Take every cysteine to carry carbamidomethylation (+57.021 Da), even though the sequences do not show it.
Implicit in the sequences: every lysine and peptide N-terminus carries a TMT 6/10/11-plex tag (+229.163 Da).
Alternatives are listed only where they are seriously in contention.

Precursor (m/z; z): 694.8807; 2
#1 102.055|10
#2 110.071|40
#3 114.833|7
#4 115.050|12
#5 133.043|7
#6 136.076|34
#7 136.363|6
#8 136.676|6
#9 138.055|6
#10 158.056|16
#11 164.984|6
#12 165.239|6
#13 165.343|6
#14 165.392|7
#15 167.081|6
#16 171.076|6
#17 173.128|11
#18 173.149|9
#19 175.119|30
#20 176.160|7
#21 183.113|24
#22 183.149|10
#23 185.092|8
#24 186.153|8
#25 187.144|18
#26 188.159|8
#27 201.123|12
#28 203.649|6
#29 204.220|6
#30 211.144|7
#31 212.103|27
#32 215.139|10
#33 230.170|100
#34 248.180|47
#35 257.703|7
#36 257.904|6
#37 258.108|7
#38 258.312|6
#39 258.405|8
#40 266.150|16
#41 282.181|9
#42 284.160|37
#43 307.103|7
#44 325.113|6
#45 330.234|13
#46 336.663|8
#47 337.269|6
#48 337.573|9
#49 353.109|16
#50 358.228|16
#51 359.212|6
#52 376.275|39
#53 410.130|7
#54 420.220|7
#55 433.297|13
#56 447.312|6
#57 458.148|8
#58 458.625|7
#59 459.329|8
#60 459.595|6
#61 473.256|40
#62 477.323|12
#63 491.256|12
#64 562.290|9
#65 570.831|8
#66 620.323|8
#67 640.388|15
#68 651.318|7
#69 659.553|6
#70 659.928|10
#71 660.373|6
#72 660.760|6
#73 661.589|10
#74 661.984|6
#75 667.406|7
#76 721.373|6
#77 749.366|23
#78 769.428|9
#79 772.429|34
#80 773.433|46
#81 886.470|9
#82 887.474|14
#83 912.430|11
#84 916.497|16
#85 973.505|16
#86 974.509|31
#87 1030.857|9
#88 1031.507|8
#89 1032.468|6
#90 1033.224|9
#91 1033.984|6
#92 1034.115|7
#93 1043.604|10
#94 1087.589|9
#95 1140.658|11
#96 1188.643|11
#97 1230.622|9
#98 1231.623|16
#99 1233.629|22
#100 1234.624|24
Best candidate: QDFEYTK (90%)
Modified residues: only the fixed ones
Mass error: +5.7 ppm
Backbone bonds with an ion: 6 of 6
From protein: MORC family CW-type zinc finger protein 4 (Morc4, Q8BMD7)
Location: 377-383
Observed mass: 1387.747 Da
Stretches of unproven order: none
Peak assignments:
  376.28 y_1
  477.32 y_2
  640.39 y_3
  769.43 y_4
  916.50 y_5
  358.23 b_1
  473.26 b_2
  620.32 b_3
  749.37 b_4
  912.43 b_5
  330.23 a_1
  721.37 a_4
  102.06 imm(E)
  136.08 imm(Y)
  230.17 intact tag

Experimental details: Source organism: Mus musculus. Conditions of this sample: material: primary lung fibroblasts; tmt channels: control, hypoosmotic, hyperosmotic, low temperature, high temperature (duplicates) mixed in one run. The enzyme used for digestion was trypsin. Instrument: Q Exactive; fragmentation: HCD.